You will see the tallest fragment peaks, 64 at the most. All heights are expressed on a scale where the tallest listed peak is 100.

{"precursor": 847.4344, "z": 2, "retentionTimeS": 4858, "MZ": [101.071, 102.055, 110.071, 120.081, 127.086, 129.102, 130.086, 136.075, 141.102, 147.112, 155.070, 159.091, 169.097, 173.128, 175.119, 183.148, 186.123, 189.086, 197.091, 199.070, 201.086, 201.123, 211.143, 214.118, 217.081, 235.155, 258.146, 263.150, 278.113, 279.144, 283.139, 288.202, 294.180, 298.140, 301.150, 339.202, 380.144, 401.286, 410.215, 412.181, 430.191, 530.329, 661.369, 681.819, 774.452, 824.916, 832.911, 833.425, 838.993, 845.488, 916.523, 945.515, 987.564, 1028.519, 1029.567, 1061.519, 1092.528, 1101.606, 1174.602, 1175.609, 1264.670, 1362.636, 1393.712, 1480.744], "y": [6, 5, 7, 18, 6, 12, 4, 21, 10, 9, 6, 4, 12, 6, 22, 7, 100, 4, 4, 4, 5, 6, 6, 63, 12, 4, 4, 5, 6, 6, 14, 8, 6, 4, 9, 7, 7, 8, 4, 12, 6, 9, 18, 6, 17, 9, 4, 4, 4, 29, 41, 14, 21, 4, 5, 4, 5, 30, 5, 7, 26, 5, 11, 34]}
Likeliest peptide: NVSEYNAAALMELLR
Estimated confidence: confident, 99%
Modifications: none
Monoisotopic mass: 1692.8505 Da
Error: +2.2 ppm
Intensity explained: 69%
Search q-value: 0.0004
Species: Homo sapiens
Specificity: one end was not made by the enzyme
Fragment matches: 186.123 = a2, 214.118 = b2, 916.523 = y8, 1480.744 = y13, 1101.606 = y10, 845.488 = y7, 1264.670 = y11, 175.119 = y1, 136.075 = Imm-Y, 987.564 = y9, 661.369 = y5, 774.452 = y6, 283.139 = b3-H2O, 217.081 = internal SE, 412.181 = b4-H2O, 1393.712 = y12, 530.329 = y4, 301.150 = b3, 401.286 = y3, 288.202 = y2, 380.144 = internal SEY, 278.113 = internal YN, 430.191 = b4, 102.055 = Imm-E, 199.070 = internal SE-H2O, 197.091 = b2-NH3, 189.086 = internal SE-CO

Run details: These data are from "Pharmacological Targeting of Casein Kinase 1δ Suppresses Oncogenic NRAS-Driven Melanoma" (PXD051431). The sample analysed here came from Homo sapiens. Experimental condition: material: cells; treatment: bait: FLAG-S-USP46; extract: tandem affinity purification (anti-FLAG then S-protein). Digestion protease: trypsin. The instrument was Q Exactive, and the fragmentation method was HCD.